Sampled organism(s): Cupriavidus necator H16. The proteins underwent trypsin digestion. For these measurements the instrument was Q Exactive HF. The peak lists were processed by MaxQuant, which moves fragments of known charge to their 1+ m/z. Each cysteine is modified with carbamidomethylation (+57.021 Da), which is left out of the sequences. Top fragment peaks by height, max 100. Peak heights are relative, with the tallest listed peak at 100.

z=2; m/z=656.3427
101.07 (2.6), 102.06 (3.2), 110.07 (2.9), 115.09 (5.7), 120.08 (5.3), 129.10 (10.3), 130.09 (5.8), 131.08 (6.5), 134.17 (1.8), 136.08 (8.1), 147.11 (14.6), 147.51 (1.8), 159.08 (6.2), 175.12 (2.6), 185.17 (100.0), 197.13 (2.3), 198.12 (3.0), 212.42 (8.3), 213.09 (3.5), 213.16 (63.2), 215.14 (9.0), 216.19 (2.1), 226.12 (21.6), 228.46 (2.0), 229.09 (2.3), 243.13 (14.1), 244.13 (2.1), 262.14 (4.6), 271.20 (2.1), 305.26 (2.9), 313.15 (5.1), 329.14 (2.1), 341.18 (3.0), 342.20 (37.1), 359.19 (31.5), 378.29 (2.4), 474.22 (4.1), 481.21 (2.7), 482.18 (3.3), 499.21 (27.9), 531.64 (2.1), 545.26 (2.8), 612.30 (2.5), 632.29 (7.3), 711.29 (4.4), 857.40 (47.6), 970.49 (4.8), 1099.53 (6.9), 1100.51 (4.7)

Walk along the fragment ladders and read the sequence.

Precursor (2+) at m/z 656.3427: neutral mass 1310.671 Da.

Here is the y series, read from the C-terminus and starting from water plus a proton (19.018):
y1 147.11: +128.09 = K
y2 262.14: +115.03 = D
y3 359.19: +97.05 = P
y4 474.22: +115.03 = D
y5 545.26: +71.04 = A
y6 632.29: +87.03 = S
y8 857.40: +225.11 = possibly P + Q
y9 970.49: +113.09 = L/I
y10 1099.53: +129.04 = E
Delta (MH+ - last y): 212.15 = possibly L/I + V

From a start of one proton (1.007), the b ions read from the N-terminal end:
b2 213.16: +212.15 = possibly L/I + V
b3 342.20: +129.04 = E

The steps fix <212.15>EL<225.11>SADPDK, where a mass stands for residues that they leave open. Read L as L or I.

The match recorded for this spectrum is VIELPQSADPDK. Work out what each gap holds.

212.15: VI, 212.152 by calculation
225.11: PQ, 225.111 by calculation
Calculated mass 1310.672 Da; observed 1310.671 Da.

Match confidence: 0.99
Explained peaks: 101.07 -> imm Q, 102.06 -> imm E, 129.10 -> y(1)-H2O, 130.09 -> y(1)-NH3, 131.08 -> internal SA-CO, 147.11 -> y(1), 159.08 -> internal SA, 185.17 -> a(2), 198.12 -> internal PQ-CO, 213.09 -> internal DP, 213.16 -> b(2), 215.14 -> internal IE-CO, 226.12 -> internal PQ, 243.13 -> internal IE, 262.14 -> y(2), 313.15 -> internal PQS, 341.18 -> y(3)-H2O, 342.20 -> b(3), 359.19 -> y(3), 474.22 -> y(4), 499.21 -> internal PQSAD, 545.26 -> y(5), 632.29 -> y(6), 857.40 -> y(8), 970.49 -> y(9), 1099.53 -> y(10)